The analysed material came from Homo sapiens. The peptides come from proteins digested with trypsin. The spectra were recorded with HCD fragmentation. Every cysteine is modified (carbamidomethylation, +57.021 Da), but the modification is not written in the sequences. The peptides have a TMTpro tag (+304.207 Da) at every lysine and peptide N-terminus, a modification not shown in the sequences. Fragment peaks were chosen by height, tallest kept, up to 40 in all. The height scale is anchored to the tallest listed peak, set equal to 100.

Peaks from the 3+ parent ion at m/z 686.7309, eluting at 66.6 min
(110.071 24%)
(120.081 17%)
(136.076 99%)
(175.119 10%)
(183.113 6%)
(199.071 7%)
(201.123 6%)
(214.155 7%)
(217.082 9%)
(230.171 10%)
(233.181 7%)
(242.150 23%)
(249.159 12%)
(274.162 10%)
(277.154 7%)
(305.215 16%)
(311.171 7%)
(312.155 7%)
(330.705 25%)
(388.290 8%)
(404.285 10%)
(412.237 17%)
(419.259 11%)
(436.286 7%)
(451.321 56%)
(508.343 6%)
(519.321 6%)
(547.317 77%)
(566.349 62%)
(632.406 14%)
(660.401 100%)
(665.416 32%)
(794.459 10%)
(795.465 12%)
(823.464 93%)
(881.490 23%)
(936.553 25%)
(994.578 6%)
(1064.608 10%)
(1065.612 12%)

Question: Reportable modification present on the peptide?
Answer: No, nothing to report.

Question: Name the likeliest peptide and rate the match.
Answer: NQIYIQLSEVDK [0.99]

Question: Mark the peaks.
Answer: 136.076 [imm(Y)], 183.113 [internal-LS-18], 199.071 [internal-SE-18], 201.123 [internal-LS], 214.155 [internal-QI-28], 217.082 [internal-SE], 242.150 [internal-QI], 249.159 [internal-IY-28], 277.154 [internal-IY], 305.215 [intact tag], 419.259 [b1], 451.321 [y1], 519.321 [a2], 547.317 [b2], 566.349 [y2], 632.406 [a3], 660.401 [b3], 665.416 [y3], 794.459 [y4], 795.465 [a4], 823.464 [b4], 881.490 [y5], 936.553 [b5], 994.578 [y6], 1064.608 [b6], 1065.612 [b6 iso1]